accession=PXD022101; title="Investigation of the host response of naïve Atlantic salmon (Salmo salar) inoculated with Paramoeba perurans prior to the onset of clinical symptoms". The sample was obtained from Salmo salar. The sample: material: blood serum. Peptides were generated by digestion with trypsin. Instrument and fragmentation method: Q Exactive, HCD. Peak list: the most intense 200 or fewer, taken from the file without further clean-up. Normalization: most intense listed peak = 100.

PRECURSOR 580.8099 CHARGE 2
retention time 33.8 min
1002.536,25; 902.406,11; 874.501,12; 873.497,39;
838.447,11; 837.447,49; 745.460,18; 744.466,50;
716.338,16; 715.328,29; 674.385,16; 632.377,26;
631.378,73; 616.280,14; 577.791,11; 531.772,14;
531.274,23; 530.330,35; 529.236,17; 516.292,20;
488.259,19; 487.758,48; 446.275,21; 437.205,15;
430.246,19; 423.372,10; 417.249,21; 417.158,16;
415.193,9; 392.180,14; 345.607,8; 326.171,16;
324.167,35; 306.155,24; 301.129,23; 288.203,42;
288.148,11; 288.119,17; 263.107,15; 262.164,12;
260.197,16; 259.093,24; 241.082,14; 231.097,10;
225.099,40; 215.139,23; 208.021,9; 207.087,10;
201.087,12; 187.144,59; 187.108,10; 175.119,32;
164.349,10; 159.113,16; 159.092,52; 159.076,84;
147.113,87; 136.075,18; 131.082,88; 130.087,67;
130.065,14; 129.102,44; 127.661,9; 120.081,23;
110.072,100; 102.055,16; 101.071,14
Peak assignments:
y1 +R 175.119
y2 +L 288.203
y3 +E 417.249
y4 +L 530.330
y5 +T 631.378
y6 +L 744.466
y7 +E 873.497
b2 +SA 159.076
b3 +E 288.119
b4 +E 417.158
a2 131.082
immonium E 102.055
y5 isotope 632.377
y7 isotope 874.501
Rank 1: SAEELTLELR [firm, 99%]
Molecular formula: C49H85N13O19 | Intensity explained: 30% | Backbone bonds with an ion: 8 of 9 | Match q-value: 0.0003 | From protein: Apolipoprotein B-100 (LOC106571178, A0A1S3M854)